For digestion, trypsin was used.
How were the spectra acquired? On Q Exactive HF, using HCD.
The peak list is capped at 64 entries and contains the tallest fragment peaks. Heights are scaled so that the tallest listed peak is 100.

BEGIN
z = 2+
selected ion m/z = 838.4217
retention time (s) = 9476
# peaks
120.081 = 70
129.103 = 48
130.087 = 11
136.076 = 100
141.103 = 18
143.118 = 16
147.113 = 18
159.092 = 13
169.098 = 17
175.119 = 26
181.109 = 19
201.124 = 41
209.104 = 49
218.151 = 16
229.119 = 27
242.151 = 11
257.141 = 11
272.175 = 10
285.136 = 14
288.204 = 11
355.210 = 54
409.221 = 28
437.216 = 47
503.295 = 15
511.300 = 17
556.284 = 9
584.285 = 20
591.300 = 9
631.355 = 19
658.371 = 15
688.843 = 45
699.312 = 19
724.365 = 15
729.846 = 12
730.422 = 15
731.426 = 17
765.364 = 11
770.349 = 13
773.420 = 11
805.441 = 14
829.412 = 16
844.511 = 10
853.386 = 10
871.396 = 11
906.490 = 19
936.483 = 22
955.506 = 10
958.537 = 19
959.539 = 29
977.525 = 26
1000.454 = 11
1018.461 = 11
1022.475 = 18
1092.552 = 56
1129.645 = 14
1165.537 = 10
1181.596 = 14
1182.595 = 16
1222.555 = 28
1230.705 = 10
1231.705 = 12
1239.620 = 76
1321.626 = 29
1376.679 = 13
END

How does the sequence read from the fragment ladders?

Precursor (2+) at m/z 838.4217: neutral mass 1674.829 Da.

y ions: C-terminus first, starting mass water plus a proton (19.018):
y1 147.113: +128.095 = K
y2 218.151: +71.038 = A
y3 355.210: +137.059 = H
y 511.300: +156.090 = a gap (could be R, or G + V, in either order)
y 658.371: +147.071 = F
y 805.441: +147.070 = F
y 906.490: +101.049 = T
y 977.525: +71.035 = A
y 1092.552: +115.027 = D
y 1239.620: +147.068 = F
y 1376.679: +137.059 = H
From: last y ion; to: whole peptide (MH+); difference: 299.16 = a gap (could be L/I + W, in either order)

Series: b; read from: N-terminus; start: a proton (1.007):
b2 229.119: +228.112 = a gap (could be D + L/I, or E + V, or M + P, in either order)
b4 437.216: +208.097 = a gap (could be A + H, in either order)
b5 584.285: +147.069 = F
b6 699.312: +115.027 = D
b7 770.349: +71.037 = A
b8 871.396: +101.047 = T
b9 1018.461: +147.065 = F
b10 1165.537: +147.076 = F
b11 1222.555: +57.018 = G
b12 1321.626: +99.071 = V
The whole peptide (MH+ - H2O) lies 336.20 above the last b ion, matching a stretch of undetermined residues

From b 229.119, y 1376.679 and the neutral mass: 71.05 = A

Together the steps give <228.112>AHFDATFFGVHAK, with each open stretch written as its mass.

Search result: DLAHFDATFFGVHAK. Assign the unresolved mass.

Gap 228.112 -> DL (228.111)
Peptide mass: 1674.815 Da (calculated).

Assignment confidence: 0.99
Identified fragments: 120.081 [immonium F], 129.103 [y1-H2O], 130.087 [y1-NH3], 147.113 [y1], 181.109 [int. AH-CO], 201.124 [a2], 209.104 [int. AH], 218.151 [y2], 229.119 [b2], 257.141 [int. HF-CO], 285.136 [int. HF], 355.210 [y3], 409.221 [a4], 437.216 [b4], 511.300 [y5], 584.285 [b5], 658.371 [y6], 688.843 [y12 2+], 699.312 [b6], 724.365 [y13 2+], 729.846 [b13 2+], 765.364 [b14 2+], 770.349 [b7], 805.441 [y7], 829.412 [precursor-H2O 2+], 853.386 [b8-H2O], 871.396 [b8], 906.490 [y8], 977.525 [y9], 1000.454 [b9-H2O], 1018.461 [b9], 1092.552 [y10], 1165.537 [b10], 1222.555 [b11], 1239.620 [y11], 1321.626 [b12], 1376.679 [y12]